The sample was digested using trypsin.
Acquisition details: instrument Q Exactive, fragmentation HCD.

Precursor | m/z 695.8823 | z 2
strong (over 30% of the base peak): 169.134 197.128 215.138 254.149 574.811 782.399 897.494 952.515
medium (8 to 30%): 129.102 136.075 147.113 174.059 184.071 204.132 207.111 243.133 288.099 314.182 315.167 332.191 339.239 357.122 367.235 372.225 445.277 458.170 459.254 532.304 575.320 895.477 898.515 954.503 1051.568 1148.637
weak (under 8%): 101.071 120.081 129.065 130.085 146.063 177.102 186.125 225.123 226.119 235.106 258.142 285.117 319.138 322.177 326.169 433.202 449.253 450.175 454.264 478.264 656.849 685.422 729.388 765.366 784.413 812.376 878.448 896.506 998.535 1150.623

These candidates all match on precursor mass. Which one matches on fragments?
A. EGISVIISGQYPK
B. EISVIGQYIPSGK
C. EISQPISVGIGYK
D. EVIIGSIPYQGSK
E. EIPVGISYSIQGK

Candidate E. Matches (b and y ions) = 1 for A, 5 for B, 4 for C, 1 for D and 12 for E.

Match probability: 99%
Matched peaks: 101.071 is Imm-Q | 129.102 is y1-H2O+ | 130.085 is y1-NH3+ | 136.075 is Imm-Y | 147.113 is y1+ | 169.134 is internal PV-CO | 186.125 is y2-H2O+ | 197.128 is internal PV | 204.132 is y2+ | 215.138 is a2+ | 225.123 is b2-H2O+ | 243.133 is b2+ | 254.149 is internal PVG | 258.142 is internal GIS | 314.182 is y3-H2O+ | 315.167 is y3-NH3+ | 322.177 is b3-H2O+ | 332.191 is y3+ | 367.235 is internal IPVG | 445.277 is y4+ | 454.264 is internal PVGIS | 478.264 is b5-H2O+ | 532.304 is y5+ | 574.811 is y11++ | 765.366 is y7-NH3+ | 782.399 is y7+ | 878.448 is y8-NH3+ | 895.477 is y8+ | 952.515 is y9+ | 1051.568 is y10+ | 1148.637 is y11+